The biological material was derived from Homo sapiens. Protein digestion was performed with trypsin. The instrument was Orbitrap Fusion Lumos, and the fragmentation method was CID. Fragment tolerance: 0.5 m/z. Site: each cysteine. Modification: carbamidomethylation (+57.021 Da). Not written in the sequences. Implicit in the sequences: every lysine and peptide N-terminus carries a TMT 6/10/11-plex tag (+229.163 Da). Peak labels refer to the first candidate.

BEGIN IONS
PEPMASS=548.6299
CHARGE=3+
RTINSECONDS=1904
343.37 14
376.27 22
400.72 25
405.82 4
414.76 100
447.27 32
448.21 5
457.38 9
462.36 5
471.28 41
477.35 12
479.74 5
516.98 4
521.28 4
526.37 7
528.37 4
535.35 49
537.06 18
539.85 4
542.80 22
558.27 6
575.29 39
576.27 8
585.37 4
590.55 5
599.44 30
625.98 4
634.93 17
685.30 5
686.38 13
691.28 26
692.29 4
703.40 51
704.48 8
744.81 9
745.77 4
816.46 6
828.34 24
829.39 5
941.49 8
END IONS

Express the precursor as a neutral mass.
Evaluating 3 × (m/z − 1.00728) gives 1642.868 Da.

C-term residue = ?
K, lysine.

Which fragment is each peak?
376.27: y1
447.27: y2
575.29: y3
703.40: y4
816.46: y5
477.35: y6^2
691.28: b5
828.34: b6
414.76: b6^2
941.49: b7
471.28: b7^2
599.44: b9^2
634.93: b10^2
685.30: y4-H2O
686.38: y4-NH3
405.82: b6-H2O^2
462.36: b7-H2O^2
625.98: b10-H2O^2
542.80: precursor-H2O^3
448.21: y2 M+1
692.29: b5 M+1
704.48: y4 M+1
829.39: b6 M+1

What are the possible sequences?
DSSGDHIQQAK
Confidence: secure, 99%

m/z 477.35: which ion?
The ion at m/z 477.35 is y6^2, corresponding to the last 6 residues (HIQQAK), charge 2+.

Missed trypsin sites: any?
Missed sites: 0.